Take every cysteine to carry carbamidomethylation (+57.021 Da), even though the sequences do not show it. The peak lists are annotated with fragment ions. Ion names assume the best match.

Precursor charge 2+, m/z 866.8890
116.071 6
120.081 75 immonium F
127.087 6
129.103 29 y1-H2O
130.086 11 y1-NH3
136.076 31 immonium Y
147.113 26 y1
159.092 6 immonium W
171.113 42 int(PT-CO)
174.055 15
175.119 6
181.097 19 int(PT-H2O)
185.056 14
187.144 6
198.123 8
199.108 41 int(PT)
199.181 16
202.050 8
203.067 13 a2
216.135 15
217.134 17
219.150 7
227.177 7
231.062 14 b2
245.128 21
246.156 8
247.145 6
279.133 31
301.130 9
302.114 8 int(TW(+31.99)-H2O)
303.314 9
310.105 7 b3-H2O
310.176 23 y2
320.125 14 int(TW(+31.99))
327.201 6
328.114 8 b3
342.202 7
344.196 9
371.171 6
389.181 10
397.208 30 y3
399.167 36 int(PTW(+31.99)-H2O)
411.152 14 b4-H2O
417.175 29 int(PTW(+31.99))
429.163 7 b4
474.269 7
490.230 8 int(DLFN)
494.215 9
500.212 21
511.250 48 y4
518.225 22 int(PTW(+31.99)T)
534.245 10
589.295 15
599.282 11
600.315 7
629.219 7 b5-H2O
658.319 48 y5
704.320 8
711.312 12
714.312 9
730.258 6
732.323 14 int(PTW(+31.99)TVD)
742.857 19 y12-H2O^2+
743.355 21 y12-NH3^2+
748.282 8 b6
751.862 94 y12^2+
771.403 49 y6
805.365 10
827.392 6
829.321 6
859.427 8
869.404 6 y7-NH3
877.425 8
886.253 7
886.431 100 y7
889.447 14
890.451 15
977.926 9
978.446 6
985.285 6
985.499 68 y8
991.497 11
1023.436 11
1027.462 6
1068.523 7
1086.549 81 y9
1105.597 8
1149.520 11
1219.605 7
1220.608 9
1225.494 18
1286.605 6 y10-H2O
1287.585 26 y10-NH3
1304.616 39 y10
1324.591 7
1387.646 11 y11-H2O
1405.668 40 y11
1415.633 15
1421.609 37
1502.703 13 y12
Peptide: DDPTW(+31.99)TVDLFNSYK, good
Chemical formula: C78H109N17O28 | Precursor neutral mass: 1731.763 Da | Residues whose order the peaks leave open: none

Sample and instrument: The protease used was trypsin. Peptide fragmentation: HCD.